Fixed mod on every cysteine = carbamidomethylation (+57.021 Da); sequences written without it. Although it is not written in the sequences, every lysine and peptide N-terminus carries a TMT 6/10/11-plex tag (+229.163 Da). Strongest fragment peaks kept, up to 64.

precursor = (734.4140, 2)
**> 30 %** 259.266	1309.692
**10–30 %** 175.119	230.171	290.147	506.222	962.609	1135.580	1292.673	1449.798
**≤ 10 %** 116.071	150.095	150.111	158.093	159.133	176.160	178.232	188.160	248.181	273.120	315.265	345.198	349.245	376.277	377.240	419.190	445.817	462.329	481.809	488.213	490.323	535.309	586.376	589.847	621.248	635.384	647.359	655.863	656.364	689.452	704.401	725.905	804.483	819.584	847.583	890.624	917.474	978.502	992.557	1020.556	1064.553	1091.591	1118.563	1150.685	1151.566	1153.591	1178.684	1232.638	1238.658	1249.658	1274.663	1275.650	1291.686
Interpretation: FLKDSEDR
Confidence in the match: confident, 99%
PTMs: only the fixed ones
Formula: C59[13C]8H108N14[15N]2O20
Error: -0.0 ppm
Explained intensity: 34%
Bonds covered: 7 of 7
Protein's organism: Bacillus subtilis
Residues the ladder does not order: none
Annotation: 230.171 (intact tag), 506.222 (y4), 175.119 (y1), 290.147 (y2), 962.609 (b4), 377.240 (b1), 647.359 (b7^2), 481.809 (b4^2), 349.245 (a1), 490.323 (b2), 273.120 (y2-17), 1091.591 (y7), 1150.685 (a6), 847.583 (b3), 621.248 (y5), 725.905 (precursor-17^2), 488.213 (y4-18), 978.502 (y6), 158.093 (y1-17), 1178.684 (b6), 819.584 (a3), 462.329 (a2), 419.190 (y3), 586.376 (int LKD), 589.847 (b6^2)

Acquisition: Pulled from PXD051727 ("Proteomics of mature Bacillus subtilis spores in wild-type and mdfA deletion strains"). In terms of species, the sample is from Bacillus subtilis PY79. Conditions of this sample: strain: PY79; material: mature spores; extract: high pH reversed-phase peptide fraction; fraction: 4. enzyme=trypsin. Measurements were performed with Orbitrap Fusion as the instrument.